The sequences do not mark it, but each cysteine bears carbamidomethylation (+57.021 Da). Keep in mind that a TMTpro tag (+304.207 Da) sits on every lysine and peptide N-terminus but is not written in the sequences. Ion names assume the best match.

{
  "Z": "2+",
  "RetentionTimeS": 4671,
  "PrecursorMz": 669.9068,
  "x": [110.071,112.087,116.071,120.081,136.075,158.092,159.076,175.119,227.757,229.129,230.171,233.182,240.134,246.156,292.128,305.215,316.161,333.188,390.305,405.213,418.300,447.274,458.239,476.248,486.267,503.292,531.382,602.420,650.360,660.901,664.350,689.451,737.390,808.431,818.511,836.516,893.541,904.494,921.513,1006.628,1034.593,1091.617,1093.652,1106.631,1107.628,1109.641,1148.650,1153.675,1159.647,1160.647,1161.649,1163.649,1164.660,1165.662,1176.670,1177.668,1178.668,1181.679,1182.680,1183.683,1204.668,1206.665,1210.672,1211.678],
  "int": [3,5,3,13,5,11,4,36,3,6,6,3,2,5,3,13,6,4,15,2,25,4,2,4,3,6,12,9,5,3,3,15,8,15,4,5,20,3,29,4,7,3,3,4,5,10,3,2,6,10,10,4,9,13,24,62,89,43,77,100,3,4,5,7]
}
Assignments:
y1 +R: 175.12
y2 +A: 246.16
y3 +S: 333.19
y5 +GL: 503.29
y6 +F: 650.36
y7 +S: 737.39
y8 +A: 808.43
y9 +L: 921.51
b1 +I: 418.30
b2 +L: 531.38
b3 +A: 602.42
b4 +S: 689.45
b5 +F: 836.52
b6 +G: 893.54
b7 +L: 1006.63
b8 +S: 1093.65
y1-NH3: 158.09
y2-NH3: 229.13
y3-NH3: 316.16
y5-NH3: 486.27
y9-NH3: 904.49
b5-H2O: 818.51
a1: 390.31
p-H2O²⁺: 660.90
int. SFG: 292.13
int. SFGL: 405.21
imm. R-NH3: 112.09
imm. F: 120.08
intact tag: 305.22
Interpretation: ILASFGLSAR (confidence 0.99)
Chemical formula: C55[13C]7H104N14[15N]2O16
Theoretical neutral mass: 1337.7992 Da
Backbone bonds with an ion: 9 of 9
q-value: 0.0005
Observed mass: 1337.799 Da
Termini: one end was not made by the enzyme
Stretches of unproven order: none

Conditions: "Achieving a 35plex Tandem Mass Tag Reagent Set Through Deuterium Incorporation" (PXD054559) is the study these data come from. The biological material was derived from Homo sapiens. Experimental condition: material: cells. The peptides come from proteins digested with trypsin. Fragmentation = HCD.